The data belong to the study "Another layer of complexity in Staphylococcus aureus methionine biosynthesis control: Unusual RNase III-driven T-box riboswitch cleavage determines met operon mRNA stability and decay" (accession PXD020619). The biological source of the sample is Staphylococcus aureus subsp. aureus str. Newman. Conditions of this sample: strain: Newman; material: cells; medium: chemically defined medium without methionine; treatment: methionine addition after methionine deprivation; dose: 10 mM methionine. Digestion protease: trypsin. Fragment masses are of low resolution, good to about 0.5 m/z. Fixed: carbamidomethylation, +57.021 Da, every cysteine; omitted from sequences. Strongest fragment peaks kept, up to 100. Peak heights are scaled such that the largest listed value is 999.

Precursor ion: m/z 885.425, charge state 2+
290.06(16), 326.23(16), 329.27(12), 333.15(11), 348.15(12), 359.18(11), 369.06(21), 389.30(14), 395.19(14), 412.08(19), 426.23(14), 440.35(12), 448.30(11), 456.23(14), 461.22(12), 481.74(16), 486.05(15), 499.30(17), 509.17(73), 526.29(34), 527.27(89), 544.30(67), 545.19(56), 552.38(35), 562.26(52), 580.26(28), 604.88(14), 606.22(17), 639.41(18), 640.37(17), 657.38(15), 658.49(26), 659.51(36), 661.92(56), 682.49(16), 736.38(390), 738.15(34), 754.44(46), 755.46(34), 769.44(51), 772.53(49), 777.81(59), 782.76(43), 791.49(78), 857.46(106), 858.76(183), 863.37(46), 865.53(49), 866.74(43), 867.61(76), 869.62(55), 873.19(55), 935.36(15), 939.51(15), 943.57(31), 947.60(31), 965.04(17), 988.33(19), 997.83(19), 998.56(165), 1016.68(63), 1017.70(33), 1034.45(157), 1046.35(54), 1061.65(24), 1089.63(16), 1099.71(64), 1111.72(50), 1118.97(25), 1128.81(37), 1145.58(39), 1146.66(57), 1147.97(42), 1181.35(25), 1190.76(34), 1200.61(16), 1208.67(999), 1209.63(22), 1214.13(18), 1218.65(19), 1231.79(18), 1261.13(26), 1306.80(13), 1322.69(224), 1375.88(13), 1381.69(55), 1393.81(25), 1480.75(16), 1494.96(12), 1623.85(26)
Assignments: {"389.30": "y3 +LEK", "552.38": "y4 +Y", "639.41": "y5 +S", "736.38": "y6 +P", "998.56": "y8 +DF", "1111.72": "y9 +L", "1208.67": "y10 +P", "1322.69": "y11 +N", "661.92": "y11^2", "1393.81": "y12 +A", "791.49": "y14^2 +TS", "562.26": "b6", "772.53": "b8 +PL", "1034.45": "b10 +DF", "1381.69": "b13 +PSY", "1623.85": "b15 +LE", "865.53": "y7-H2O", "544.30": "b6-H2O", "754.44": "b8-H2O", "1209.63": "y10 M+1"}
ID: GMTSANPLDFPSYLEK, probability 50%; alternatively GMTSANPLDFPSYIEK, probability 50%